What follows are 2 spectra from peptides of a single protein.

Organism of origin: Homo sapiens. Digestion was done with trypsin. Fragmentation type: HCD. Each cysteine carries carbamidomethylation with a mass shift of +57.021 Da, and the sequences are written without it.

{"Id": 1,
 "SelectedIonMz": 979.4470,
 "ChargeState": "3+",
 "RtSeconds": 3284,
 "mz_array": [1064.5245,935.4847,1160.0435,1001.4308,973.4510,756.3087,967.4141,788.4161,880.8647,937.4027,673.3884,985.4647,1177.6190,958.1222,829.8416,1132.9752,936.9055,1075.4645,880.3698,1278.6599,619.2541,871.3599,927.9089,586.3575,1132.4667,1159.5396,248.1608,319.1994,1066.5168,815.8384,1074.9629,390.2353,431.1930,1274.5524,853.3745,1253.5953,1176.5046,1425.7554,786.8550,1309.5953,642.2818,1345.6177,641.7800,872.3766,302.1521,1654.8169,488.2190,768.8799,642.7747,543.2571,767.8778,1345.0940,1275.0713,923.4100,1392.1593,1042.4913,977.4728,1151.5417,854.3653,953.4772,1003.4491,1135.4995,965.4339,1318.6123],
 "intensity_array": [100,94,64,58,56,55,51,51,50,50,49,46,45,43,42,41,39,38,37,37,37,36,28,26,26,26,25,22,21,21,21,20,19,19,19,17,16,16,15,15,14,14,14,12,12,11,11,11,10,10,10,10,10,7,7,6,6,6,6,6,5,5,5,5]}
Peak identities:
248.1608  y2 +TK
319.1994  y3 +A
390.2353  y4 +A
586.3575  y6 +PV
673.3884  y7 +S
788.4161  y8 +D
935.4847  y9 +F
1064.5245  y10 +E
1177.6190  y11 +L
1278.6599  y12 +T
1654.8169  y16
985.4647  y19++ +PAM(+15.99)
1042.4913  y20++ +N
1159.5396  y22++ +PH
1253.5953  y24++ +GM
302.1521  b3 +PGF
431.1930  b4 +E
488.2190  b5 +G
619.2541  b6 +M
853.3745  b8 +PH
967.4141  b9 +N
1135.4995  b11 +PA
641.7800  b12++ +M(+15.99)
756.3087  b15++ +GGD
829.8416  b16++ +F
880.3698  b17++ +T
936.9055  b18++ +L
1001.4308  b19++ +E
1074.9629  b20++ +F
1132.4667  b21++ +D
1309.5953  b25++
1345.0940  b26++ +A
871.3599  b17-H2O++
927.9089  b18-H2O++
973.4510  prec-H2O+++
642.2818  b12++ 13C
880.8647  b17++ 13C
937.4027  b18++ 13C
1075.4645  b20++ 13C
1132.9752  b21++ 13C
1160.0435  y22++ 13C
Top hit: PGFEGMPHNPAM(+15.99)GGDFTLEFDSPVAATK
Conf.: 0.99

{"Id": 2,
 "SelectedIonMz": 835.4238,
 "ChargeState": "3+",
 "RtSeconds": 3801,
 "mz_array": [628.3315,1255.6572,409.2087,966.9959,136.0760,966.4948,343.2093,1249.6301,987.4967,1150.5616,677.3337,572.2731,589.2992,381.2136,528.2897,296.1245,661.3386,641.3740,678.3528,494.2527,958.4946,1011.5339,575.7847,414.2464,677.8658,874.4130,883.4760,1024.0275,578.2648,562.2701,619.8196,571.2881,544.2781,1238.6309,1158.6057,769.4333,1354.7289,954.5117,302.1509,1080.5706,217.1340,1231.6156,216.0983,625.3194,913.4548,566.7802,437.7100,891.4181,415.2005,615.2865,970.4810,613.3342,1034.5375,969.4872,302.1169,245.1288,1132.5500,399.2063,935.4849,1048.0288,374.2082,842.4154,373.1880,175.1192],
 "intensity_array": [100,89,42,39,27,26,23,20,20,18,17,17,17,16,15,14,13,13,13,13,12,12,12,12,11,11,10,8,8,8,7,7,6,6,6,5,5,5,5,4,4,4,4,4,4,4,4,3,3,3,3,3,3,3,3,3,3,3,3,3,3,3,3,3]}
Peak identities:
175.1192  y1 +R
343.2093  y3 +PA
414.2464  y4 +A
528.2897  y5 +N
641.3740  y6 +L
769.4333  y7 +Q
883.4760  y8 +N
954.5117  y9 +A
1011.5339  y10 +G
1158.6057  y11 +F
1255.6572  y12 +P
628.3315  y12++
1354.7289  y13 +V
677.8658  y13++
958.4946  y18++
216.0983  b2 +QS
589.2992  b5 +PLY
874.4130  b8 +PGM
987.4967  b9 +L
1150.5616  b10 +Y
1249.6301  b11 +V
1238.6309  y12-NH3
619.8196  y12-NH3++
296.1245  b3-NH3
409.2087  b4-NH3
571.2881  b5-H2O
572.2731  b5-NH3
969.4872  b9-H2O
1132.5500  b10-H2O
1231.6156  b11-H2O
217.1340  int PF-CO
245.1288  int PF
302.1509  int GML
373.1880  int PFGA
374.2082  int PLY
399.2063  int PGML
562.2701  int PGMLY
615.2865  int PFGANQ
661.3386  int PGMLYV
136.0760  Imm-Y
Top hit: QSPLYPGMLYVPFGANQLNAPAR
Conf.: 0.90

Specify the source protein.
Ameloblastin (AMBN, Q9NP70).

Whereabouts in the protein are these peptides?
QSPLYPGMLYVPFGANQLNAPAR (234-256), PGFEGMPHNPAMGGDFTLEFDSPVAATK (287-314).

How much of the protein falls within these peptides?
Coverage by residue: 51 of 447 (11%).